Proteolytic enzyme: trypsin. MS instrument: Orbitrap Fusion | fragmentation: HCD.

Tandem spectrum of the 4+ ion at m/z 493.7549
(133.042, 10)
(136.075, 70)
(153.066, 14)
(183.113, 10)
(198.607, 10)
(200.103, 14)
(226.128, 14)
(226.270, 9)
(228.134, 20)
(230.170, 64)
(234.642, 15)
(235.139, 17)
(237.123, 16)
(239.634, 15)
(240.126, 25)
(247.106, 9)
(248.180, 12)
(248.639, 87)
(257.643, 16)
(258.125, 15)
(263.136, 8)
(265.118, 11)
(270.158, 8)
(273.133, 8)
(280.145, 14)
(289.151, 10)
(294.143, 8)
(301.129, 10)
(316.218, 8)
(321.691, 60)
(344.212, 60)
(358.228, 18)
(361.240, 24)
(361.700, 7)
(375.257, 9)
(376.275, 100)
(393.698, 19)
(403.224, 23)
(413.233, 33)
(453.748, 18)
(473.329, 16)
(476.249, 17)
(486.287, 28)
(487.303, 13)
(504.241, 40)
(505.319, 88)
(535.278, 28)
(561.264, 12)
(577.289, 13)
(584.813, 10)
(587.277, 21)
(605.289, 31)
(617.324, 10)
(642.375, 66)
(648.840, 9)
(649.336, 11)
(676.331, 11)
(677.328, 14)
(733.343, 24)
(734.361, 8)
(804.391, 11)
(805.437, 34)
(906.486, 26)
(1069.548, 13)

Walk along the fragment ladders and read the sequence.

The 4+ precursor at m/z 493.7549 corresponds to a neutral mass of 1970.990 Da.

y ions: C-terminus first, starting mass water plus a proton (19.018):
y1 376.275: +357.257 = K(+229.16)
y2 505.319: +129.044 = E
y3 642.375: +137.056 = H
y4 805.437: +163.062 = Y
y5 906.486: +101.049 = T
y6 1069.548: +163.062 = Y
MH+ exceeds the last y ion by 902.45, corresponding to a gap that this step does not resolve

The b-ion series, read from the N-terminus, with a start of 1.007 (one proton):
b1 344.212: +343.205 = N with the terminal +229.16
b2 504.241: +160.029 = C(+57.02)
b3 605.289: +101.048 = T
b4 676.331: +71.042 = A
b5 733.343: +57.012 = G
b6 804.391: +71.048 = A

The complement of y 1069.548 lies 99.07 from b 804.391: V

Spectrum assigned to [+229.1629]-NC[+57.0215]TAGAVYTYHEK[+229.1629] (calc. 1970.993 Da).

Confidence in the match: confident, 99%
Ion assignments: 133.042 (imm. C(cam)); 136.075 (imm. Y); 200.103 (internal AGA); 228.134 (internal GAV); 230.170 (intact tag); 237.123 (internal YT-28); 247.106 (internal YT-18); 263.136 (internal VY); 265.118 (internal YT); 273.133 (internal YH-28); 301.129 (internal YH); 316.218 (a1); 321.691 (y3^2+); 344.212 (b1); 376.275 (y1); 403.224 (y4^2+); 453.748 (y5^2+); 476.249 (a2); 487.303 (y2-18); 504.241 (b2); 505.319 (y2); 535.278 (y6^2+); 577.289 (a3); 584.813 (y7^2+); 587.277 (b3-18); 605.289 (b3); 642.375 (y3); 648.840 (y9^2+); 649.336 (y9^2+ iso1); 676.331 (b4); 733.343 (b5); 804.391 (b6); 805.437 (y4); 906.486 (y5); 1069.548 (y6)